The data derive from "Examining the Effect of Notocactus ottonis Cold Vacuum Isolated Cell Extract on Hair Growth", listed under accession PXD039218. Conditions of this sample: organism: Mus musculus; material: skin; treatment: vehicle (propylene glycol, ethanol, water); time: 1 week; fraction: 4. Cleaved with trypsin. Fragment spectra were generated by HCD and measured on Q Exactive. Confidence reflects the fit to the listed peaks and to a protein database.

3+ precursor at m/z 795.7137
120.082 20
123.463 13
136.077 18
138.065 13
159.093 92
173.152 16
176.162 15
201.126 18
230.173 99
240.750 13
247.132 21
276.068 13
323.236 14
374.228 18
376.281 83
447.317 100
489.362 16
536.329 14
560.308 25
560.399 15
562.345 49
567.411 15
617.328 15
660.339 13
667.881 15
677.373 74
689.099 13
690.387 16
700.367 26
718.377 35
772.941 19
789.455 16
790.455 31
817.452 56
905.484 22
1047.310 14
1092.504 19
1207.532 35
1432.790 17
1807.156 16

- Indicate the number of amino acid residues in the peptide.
  17 residues long.

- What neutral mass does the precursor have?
  Take the m/z, subtract 1.00728, multiply what remains by 3, and you get 2384.119 Da.

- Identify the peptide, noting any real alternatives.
  - (+229.16)-GSWGTVC(+57.02)DDSWDLN(+0.98)DAK(+229.16)	confident

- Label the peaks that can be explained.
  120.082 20 ?
123.463 13 ?
136.077 18 ?
138.065 13 ?
159.093 92 Imm-W
173.152 16 ?
176.162 15 ?
201.126 18 int TV
230.173 99 tag ion
240.750 13 ?
247.132 21 ?
276.068 13 int C(+57.02)D
323.236 14 ?
374.228 18 b2
376.281 83 y1
447.317 100 y2
489.362 16 ?
536.329 14 ?
560.308 25 b3
560.399 15 ?
562.345 49 y3
567.411 15 ?
617.328 15 b4
660.339 13 y4-NH3
667.881 15 ?
677.373 74 y4
689.099 13 ?
690.387 16 a5
700.367 26 b5-H2O
718.377 35 b5
772.941 19 ?
789.455 16 a6
790.455 31 y5
817.452 56 b6
905.484 22 y6
1047.310 14 ?
1092.504 19 b8
1207.532 35 b9
1432.790 17 ?
1807.156 16 ?

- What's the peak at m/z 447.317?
  Peak m/z 447.317 -> y2: the last 2 residues (AK), charge 1+.

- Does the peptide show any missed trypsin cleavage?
  Zero missed sites.